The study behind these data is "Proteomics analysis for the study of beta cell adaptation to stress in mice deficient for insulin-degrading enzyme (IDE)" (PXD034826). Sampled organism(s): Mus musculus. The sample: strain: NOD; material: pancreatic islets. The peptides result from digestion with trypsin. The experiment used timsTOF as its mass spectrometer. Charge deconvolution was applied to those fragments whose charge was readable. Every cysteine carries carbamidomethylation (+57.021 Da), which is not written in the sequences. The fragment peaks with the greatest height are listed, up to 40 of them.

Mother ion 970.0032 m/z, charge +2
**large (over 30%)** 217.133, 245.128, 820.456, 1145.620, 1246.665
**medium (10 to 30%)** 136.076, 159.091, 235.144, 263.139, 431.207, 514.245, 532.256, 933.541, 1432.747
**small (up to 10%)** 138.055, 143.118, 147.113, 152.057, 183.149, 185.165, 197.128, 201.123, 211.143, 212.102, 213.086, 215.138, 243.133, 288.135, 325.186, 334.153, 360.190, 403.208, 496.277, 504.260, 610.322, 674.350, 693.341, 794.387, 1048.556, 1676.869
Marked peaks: 1145.620 is y10, 820.456 is y7, 245.128 is b2-H2O, 1246.665 is y11, 431.207 is int PFW, 532.256 is int PFWT, 136.076 is immonium Y, 1432.747 is y12, 159.091 is immonium W, 933.541 is y8, 263.139 is b2, 235.144 is a2, 325.186 is int PLN, 610.322 is y5, 147.113 is y1, 360.190 is b3, 183.149 is int IP-CO, 674.350 is int PLNSYV, 288.135 is int WT, 213.086 is int PD, 794.387 is b6, 211.143 is int IP, 693.341 is b5, 496.277 is y4, 334.153 is int FW, 1676.869 is y14
First choice: VYPFWTPDIPLNSYVK
Estimated confidence: firm
Chemical formula: C96H135N19O24; Theoretical neutral mass: 1937.9927 Da; Mass error: -0.5 ppm; Share of listed intensity explained: 81%; Backbone bonds with an ion: 10 of 15; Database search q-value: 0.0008; From protein: Tetratricopeptide repeat protein 38 (Ttc38, A3KMP2); Observed mass: 1937.992 Da; Order not shown by the fragments: V1-Y2, P7-D8, P10-L11, S13-V15